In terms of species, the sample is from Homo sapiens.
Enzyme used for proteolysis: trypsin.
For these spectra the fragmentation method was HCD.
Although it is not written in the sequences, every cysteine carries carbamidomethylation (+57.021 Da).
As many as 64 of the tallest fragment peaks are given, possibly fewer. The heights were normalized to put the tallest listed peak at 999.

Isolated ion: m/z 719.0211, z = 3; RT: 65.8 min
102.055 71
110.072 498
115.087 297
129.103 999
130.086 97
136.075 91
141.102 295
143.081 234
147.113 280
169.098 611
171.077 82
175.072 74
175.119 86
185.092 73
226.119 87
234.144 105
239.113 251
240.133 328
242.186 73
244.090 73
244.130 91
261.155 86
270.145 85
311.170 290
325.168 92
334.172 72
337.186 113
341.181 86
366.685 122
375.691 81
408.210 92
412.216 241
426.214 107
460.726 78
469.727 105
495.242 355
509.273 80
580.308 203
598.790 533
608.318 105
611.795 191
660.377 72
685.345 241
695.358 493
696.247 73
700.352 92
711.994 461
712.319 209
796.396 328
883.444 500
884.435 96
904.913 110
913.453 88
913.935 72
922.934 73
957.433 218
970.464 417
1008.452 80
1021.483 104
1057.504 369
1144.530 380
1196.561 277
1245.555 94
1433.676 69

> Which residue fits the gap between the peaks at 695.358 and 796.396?
The observed gap, 101.038, agrees with the residue mass of threonine (T), 101.048.

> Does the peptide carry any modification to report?
Negative.

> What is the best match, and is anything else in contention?
AAPAPATAASTTSSSSTSLSSSSK
Assignment confidence: confident, 99%

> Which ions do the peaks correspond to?
y1-H2O at 129.103; y9 at 883.444; y7 at 695.358; y10 at 970.464; y12 at 1144.530; y11 at 1057.504; y5 at 495.242; b3 at 240.133; y8 at 796.396; a2 at 115.087; b4 at 311.170; y1 at 147.113; int. PATAA at 412.216; b2 at 143.081; b7 at 580.308; int. APAP at 337.186; y6 at 608.318; y2 at 234.144; y1-NH3 at 130.086; y4 at 408.210; int. ATA at 244.130; int. ATA-H2O at 226.119; int. APAT at 341.181; int. PAT at 270.145; int. PAPATA at 509.273; y20 2+ at 922.934; y20-H2O 2+ at 913.935; y15 at 1433.676

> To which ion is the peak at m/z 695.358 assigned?
The signal at m/z 695.358 corresponds to y7, namely the last 7 residues (SLSSSSK), charge 1+.

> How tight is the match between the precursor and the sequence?
The mass error is +5.9 ppm, as the calculated m/z is 719.0169.

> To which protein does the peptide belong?
Homeobox protein Hox-D9 (HOXD9, P28356), residues 166 to 189.

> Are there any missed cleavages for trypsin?
Missed sites: 0.